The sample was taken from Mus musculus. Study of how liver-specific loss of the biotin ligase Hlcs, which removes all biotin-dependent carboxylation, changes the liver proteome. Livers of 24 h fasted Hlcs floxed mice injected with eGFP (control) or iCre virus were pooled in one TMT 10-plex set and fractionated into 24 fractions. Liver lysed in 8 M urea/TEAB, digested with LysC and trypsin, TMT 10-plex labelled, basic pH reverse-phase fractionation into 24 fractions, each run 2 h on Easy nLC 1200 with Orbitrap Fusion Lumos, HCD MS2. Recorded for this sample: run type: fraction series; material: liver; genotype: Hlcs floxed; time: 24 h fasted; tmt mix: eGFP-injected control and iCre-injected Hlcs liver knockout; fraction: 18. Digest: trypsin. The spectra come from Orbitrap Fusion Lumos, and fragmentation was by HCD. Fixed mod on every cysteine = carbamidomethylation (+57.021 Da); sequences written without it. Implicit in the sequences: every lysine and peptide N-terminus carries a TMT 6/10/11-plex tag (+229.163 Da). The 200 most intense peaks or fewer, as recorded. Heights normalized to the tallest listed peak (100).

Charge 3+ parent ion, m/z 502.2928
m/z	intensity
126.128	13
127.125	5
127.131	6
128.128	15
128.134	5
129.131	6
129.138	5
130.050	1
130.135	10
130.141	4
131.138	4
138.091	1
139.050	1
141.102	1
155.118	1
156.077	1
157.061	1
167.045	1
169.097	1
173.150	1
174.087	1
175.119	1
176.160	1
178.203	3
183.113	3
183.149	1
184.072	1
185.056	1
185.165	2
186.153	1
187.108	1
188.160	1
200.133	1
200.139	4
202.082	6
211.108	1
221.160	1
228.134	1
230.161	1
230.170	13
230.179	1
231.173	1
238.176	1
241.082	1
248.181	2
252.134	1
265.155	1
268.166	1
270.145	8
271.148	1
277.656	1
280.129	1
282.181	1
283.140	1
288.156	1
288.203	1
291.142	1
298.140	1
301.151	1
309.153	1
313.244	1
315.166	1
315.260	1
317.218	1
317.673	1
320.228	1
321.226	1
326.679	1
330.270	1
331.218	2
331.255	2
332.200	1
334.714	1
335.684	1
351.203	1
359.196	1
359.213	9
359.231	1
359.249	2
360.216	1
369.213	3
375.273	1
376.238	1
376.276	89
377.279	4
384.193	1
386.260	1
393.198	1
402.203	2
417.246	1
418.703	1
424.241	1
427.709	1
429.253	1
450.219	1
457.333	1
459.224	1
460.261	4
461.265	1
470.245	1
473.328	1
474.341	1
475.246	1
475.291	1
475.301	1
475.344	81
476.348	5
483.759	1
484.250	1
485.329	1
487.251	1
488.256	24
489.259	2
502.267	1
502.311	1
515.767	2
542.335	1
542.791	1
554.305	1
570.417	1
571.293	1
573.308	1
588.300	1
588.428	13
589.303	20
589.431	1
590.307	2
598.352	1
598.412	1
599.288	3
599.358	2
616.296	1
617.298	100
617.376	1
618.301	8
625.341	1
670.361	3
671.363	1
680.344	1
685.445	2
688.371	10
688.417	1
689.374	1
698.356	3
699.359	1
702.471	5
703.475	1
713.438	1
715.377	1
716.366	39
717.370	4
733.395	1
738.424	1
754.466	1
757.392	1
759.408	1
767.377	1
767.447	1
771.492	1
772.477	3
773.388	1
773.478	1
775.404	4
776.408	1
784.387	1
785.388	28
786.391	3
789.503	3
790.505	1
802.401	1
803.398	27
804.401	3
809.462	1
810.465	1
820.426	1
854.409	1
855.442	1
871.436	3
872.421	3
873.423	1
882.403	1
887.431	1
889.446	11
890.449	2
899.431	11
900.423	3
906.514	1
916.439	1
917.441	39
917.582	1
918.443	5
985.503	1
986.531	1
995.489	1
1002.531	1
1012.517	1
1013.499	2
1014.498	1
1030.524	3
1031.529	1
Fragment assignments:
- 376.276: y1
- 475.344: y2
- 238.176: y2^2
- 588.428: y3
- 702.471: y4
- 789.503: y5
- 359.213: b1
- 488.256: b2
- 617.298: b3
- 716.366: b4
- 803.398: b5
- 917.441: b6
- 1030.524: b7
- 359.249: y1-NH3
- 457.333: y2-H2O
- 570.417: y3-H2O
- 685.445: y4-NH3
- 771.492: y5-H2O
- 772.477: y5-NH3
- 470.245: b2-H2O
- 599.288: b3-H2O
- 698.356: b4-H2O
- 785.388: b5-H2O
- 899.431: b6-H2O
- 900.423: b6-NH3
- 1012.517: b7-H2O
- 1013.499: b7-NH3
- 331.218: a1
- 460.261: a2
- 589.303: a3
- 688.371: a4
- 775.404: a5
- 889.446: a6
- 1002.531: a7
- 169.097: int(VS-H2O)
- 174.087: int(SN-CO)
- 184.072: int(SN-H2O)
- 187.108: int(VS)
- 200.139: int(NL-CO)
- 202.082: int(SN)
- 228.134: int(NL)
- 283.140: int(VSN-H2O)
- 301.151: int(VSN)
- 315.166: int(SNL)
- 230.170: cleaved tag
- 126.128: tag reporter
- 127.125: tag reporter
- 127.131: tag reporter
- 128.128: tag reporter
- 128.134: tag reporter
- 129.131: tag reporter
- 129.138: tag reporter
- 130.135: tag reporter
- 130.141: tag reporter
- 131.138: tag reporter
- 231.173: cleaved tag isotope
- 360.216: b1 isotope
- 377.279: y1 isotope
- 461.265: a2 isotope
- 476.348: y2 isotope
- 489.259: b2 isotope
- 589.431: y3 isotope
- 590.307: a3 isotope
- 618.301: b3 isotope
- 689.374: a4 isotope
- 699.359: b4-H2O isotope
- 703.475: y4 isotope
- 717.370: b4 isotope
- 773.478: y5-NH3 isotope
- 776.408: a5 isotope
- 786.391: b5-H2O isotope
- 790.505: y5 isotope
- 804.401: b5 isotope
- 890.449: a6 isotope
- 918.443: b6 isotope
- 1014.498: b7-NH3 isotope
- 1031.529: b7 isotope
Peptide call: EEEVSNLVK (high, 99%)
Mods: only the fixed ones | Molecular formula: C60[13C]8H115N13[15N]2O22 | Calculated mass: 1503.8550 Da | Explained intensity: 88% | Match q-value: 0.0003 | Protein's organism: Mus musculus | Precursor neutral mass: 1503.857 Da | Residues the ladder does not order: none